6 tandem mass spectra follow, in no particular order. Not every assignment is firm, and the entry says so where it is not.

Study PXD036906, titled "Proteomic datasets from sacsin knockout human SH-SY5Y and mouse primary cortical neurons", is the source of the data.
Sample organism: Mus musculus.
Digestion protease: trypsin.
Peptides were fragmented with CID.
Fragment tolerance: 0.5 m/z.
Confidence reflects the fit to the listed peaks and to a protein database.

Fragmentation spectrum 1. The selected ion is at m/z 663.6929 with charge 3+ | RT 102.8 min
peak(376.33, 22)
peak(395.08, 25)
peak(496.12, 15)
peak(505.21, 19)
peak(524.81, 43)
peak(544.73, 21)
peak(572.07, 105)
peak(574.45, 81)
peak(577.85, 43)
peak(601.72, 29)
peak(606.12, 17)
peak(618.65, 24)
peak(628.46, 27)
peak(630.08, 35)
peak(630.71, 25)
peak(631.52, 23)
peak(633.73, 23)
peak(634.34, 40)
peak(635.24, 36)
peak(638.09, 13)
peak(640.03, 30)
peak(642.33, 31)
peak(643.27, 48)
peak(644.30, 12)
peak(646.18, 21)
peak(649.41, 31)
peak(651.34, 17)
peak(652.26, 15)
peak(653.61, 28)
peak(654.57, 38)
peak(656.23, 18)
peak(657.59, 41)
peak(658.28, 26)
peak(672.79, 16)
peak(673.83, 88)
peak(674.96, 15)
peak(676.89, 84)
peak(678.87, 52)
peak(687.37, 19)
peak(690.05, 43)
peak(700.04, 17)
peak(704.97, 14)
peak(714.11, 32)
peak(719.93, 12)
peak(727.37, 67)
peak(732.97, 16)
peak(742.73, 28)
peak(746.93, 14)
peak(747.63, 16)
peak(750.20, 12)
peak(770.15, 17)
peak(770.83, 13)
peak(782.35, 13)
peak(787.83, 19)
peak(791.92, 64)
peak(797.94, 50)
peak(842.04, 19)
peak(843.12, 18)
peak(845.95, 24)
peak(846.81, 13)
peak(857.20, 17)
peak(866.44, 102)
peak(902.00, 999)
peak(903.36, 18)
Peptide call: [TMT6plex]-VFTTQELVQAFTHAPA
Confidence: 0.99
Identified fragments:
574.45 → b8++
673.83 → b10++
866.44 → b13++
902.00 → b14++

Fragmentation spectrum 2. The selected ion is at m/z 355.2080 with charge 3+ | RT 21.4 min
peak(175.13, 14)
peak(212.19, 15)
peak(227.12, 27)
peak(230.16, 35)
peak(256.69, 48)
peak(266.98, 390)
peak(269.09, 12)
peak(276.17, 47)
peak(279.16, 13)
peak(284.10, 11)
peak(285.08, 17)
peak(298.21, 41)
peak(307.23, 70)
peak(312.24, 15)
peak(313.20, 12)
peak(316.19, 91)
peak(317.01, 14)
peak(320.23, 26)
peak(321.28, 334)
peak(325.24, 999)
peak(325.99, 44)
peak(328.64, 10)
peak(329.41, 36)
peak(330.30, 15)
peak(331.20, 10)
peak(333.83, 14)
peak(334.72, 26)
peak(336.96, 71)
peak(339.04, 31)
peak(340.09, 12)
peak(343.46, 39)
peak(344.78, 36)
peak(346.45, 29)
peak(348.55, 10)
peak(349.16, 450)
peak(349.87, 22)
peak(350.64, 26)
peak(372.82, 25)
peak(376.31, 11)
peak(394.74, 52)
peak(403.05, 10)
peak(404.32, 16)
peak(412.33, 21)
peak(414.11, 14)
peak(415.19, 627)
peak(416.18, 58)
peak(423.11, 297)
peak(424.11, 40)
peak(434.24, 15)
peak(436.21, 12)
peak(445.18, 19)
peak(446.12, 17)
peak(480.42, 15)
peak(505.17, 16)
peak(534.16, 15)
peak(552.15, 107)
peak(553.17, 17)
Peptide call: K[TMT6plex]GPEFTR
Confidence: 0.80
Competing matches: anything else (prob. 0.20)
Identified fragments:
276.17 → y2
423.11 → y3
552.15 → y4
325.24 → y5++
415.19 → b2
321.28 → b4++
394.74 → b5++
316.19 → y5-H2O++
349.16 → precursor-H2O+++
416.18 → b2 13C
424.11 → y3 13C
553.17 → y4 13C

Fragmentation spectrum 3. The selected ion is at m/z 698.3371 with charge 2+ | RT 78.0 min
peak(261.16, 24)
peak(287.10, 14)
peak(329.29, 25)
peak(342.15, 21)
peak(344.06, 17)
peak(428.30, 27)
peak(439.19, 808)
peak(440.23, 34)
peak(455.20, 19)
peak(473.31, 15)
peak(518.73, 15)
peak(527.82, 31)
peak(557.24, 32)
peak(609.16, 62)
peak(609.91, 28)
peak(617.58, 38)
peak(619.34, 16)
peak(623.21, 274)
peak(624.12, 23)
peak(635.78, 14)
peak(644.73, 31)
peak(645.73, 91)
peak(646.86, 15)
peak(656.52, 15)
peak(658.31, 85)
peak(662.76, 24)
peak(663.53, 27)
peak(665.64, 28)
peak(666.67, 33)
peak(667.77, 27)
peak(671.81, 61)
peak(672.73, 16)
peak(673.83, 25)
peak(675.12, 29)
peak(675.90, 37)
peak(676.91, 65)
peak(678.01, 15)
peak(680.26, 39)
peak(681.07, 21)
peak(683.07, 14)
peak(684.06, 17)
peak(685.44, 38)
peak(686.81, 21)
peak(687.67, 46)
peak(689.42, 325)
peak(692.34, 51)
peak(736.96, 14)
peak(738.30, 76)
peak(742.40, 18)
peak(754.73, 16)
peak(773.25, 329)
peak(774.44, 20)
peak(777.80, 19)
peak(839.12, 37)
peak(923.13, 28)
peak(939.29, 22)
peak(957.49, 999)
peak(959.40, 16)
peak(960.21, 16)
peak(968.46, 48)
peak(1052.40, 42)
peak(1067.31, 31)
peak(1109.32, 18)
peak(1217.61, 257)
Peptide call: [TMT6plex]-VVETDPSPYC[Carbamidomethyl]
Confidence: 0.99
Identified fragments:
342.15 → y2
439.19 → y3
623.21 → y5
738.30 → y6
968.46 → y8
1067.31 → y9
329.29 → b1
428.30 → b2
557.24 → b3
658.31 → b4
773.25 → b5
957.49 → b7
1217.61 → b9
689.42 → precursor-H2O++
440.23 → y3 13C
624.12 → y5 13C
774.44 → b5 13C

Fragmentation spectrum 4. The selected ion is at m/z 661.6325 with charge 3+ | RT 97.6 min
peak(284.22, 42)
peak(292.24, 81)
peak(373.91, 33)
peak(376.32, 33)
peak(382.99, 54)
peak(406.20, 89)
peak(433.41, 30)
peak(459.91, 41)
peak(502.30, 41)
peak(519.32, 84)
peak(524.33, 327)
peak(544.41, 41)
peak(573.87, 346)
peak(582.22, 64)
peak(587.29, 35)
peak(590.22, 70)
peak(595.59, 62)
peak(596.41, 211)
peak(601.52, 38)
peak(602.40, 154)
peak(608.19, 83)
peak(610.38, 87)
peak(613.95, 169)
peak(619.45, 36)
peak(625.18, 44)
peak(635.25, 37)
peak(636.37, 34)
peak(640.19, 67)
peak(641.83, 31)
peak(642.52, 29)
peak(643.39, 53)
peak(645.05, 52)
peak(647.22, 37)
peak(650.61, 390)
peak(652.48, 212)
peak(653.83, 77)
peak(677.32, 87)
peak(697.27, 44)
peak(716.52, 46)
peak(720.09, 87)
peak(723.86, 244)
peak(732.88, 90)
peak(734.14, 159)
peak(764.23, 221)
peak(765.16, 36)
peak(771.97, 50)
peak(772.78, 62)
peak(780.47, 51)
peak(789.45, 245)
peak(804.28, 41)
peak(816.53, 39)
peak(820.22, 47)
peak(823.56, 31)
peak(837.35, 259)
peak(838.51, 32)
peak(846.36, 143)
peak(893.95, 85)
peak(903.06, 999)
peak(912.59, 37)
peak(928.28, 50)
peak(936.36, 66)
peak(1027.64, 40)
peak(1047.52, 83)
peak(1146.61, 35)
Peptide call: [TMT6plex]-GEM[Oxidation]SNPGEVC[Carbamidomethyl]SALNLC[Carbamidomethyl]
Confidence: 0.98
Identified fragments:
292.24 → y2
406.20 → y3
519.32 → y4
677.32 → y6
837.35 → y7
1047.52 → b8
524.33 → b8++
1146.61 → b9
573.87 → b9++
653.83 → b10++
732.88 → b12++
789.45 → b13++
846.36 → b14++
903.06 → b15++
502.30 → y4-NH3
723.86 → b12-H2O++
893.95 → b15-H2O++
838.51 → y7 13C

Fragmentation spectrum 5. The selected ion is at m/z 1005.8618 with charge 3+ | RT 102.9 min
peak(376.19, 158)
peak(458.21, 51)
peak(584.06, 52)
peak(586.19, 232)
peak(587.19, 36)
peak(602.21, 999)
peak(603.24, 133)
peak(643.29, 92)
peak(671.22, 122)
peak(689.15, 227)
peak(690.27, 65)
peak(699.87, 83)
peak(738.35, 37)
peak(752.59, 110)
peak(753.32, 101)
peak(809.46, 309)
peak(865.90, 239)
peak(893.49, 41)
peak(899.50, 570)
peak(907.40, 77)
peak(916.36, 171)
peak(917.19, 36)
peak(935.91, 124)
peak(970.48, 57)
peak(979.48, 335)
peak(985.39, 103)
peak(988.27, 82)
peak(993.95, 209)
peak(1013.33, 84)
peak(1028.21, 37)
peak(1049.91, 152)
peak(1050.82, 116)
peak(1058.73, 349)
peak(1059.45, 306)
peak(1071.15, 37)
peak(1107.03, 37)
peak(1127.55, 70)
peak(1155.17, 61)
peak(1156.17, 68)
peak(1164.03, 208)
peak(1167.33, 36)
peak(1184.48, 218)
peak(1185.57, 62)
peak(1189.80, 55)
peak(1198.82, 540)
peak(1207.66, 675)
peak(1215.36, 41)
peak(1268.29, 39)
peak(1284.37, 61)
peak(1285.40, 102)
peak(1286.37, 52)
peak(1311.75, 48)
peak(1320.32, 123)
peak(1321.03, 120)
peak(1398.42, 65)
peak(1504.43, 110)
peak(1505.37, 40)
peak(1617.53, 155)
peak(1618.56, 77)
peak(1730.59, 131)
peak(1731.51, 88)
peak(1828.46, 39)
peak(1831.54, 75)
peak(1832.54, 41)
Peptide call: [TMT6plex]-EVQPSEEQQGYILTGNNPLSPEK[TMT6plex]
Confidence: 0.99
Identified fragments:
376.19 → y1
602.21 → y3
689.15 → y4
899.50 → y6
1013.33 → y7
1127.55 → y8
1184.48 → y9
1285.40 → y10
643.29 → y10++
699.87 → y11++
1215.36 → y20++
458.21 → b2
586.19 → b3
1028.21 → b7
1284.37 → b9
1504.43 → b11
752.59 → b11++
1617.53 → b12
809.46 → b12++
1730.59 → b13
865.90 → b13++
916.36 → b14++
1164.03 → b19++
1207.66 → b20++
985.39 → y16-H2O++
907.40 → b14-H2O++
935.91 → b15-H2O++
1155.17 → b19-H2O++
1198.82 → b20-H2O++
1311.75 → b22-H2O++
671.22 → y4-H2O or b10++
1049.91 → b17-H2O++ or y17-H2O++
1058.73 → b17++ or y17++
1320.32 → y22-H2O++ or b22++
587.19 → b3 13C
603.24 → y3 13C
690.27 → y4 13C
1185.57 → y9 13C
1286.37 → y10 13C
1505.37 → b11 13C
1618.56 → b12 13C
1731.51 → b13 13C

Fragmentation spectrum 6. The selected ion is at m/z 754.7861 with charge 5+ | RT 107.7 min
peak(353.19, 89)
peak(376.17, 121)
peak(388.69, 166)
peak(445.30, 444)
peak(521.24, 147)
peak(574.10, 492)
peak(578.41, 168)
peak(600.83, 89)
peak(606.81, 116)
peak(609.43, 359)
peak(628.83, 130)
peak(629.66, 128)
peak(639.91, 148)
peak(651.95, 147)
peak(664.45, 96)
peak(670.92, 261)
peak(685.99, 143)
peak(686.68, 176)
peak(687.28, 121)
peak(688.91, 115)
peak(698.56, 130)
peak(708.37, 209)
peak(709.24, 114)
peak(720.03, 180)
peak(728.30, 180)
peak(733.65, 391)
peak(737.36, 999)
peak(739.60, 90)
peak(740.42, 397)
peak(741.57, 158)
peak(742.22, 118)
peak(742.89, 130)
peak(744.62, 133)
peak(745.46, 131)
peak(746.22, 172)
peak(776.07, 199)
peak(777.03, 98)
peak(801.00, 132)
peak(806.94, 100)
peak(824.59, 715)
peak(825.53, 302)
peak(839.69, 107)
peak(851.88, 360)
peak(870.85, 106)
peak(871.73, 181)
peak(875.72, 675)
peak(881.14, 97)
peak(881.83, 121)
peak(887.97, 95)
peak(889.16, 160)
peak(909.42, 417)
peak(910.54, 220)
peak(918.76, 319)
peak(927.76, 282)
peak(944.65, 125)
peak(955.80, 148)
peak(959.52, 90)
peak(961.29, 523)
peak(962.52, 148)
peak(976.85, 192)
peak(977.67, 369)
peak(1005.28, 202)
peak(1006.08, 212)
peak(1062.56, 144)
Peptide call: [TMT6plex]-SSAVMALQEAC[Carbamidomethyl]EAYLVGLFEDTNLC[Carbamidomethyl]AIHAK[TMT6plex]
Confidence: 0.99
Identified fragments:
824.59 → y12++
881.14 → y13++
909.42 → y14++
851.88 → y20+++
875.72 → y21+++
961.29 → y23+++
927.76 → b15++
687.28 → b5-H2O
376.17 → y1 or a2
574.10 → b4 or b9++
918.76 → y22+++ or b15-H2O++